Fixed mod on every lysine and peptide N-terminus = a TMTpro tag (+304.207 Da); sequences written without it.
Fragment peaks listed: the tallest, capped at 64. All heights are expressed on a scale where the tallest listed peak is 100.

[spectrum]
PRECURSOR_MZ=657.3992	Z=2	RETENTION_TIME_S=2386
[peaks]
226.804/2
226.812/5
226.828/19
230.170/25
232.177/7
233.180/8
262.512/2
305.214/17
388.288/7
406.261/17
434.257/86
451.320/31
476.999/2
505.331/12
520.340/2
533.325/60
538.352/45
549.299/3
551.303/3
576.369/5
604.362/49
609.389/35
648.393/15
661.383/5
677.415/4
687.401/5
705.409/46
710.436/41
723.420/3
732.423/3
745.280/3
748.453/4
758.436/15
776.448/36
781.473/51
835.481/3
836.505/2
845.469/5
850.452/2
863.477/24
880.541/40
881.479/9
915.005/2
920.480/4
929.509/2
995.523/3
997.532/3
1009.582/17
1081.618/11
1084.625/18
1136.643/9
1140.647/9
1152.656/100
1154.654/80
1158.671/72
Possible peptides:
* EVATASK | very strong
Modifications: only the fixed ones
Molecular formula: C45[13C]14H102N10[15N]4O18
Calculated mass: 1312.7848 Da
Error: -0.7 ppm
Intensity explained: 59%
Bond coverage: 6 of 6
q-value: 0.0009
Source protein: Carboxyl-terminal protease (ctpA, Q6MRC0)
Residues: 273-279
Order taken from the database: none
Annotated peaks: tag ion 305.214; a1 406.261; b1 434.257; y1 451.320; a2 505.331; y2-H2O 520.340; b2 533.325; y2 538.352; a3 576.369; b3 604.362; y3 609.389; p-H2O 2+ 648.393; a4 677.415; b4-H2O 687.401; b4 705.409; y4 710.436; a5 748.453; b5-H2O 758.436; b5 776.448; y5 781.473; a6 835.481; b6-H2O 845.469; b6 863.477; y6 880.541

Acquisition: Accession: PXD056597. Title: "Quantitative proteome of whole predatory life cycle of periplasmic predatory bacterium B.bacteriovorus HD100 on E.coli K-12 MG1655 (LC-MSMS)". In terms of species, the sample is from Bdellovibrio bacteriovorus HD100. Proteins were subjected to digestion with trypsin. Data were collected on Orbitrap Fusion Lumos.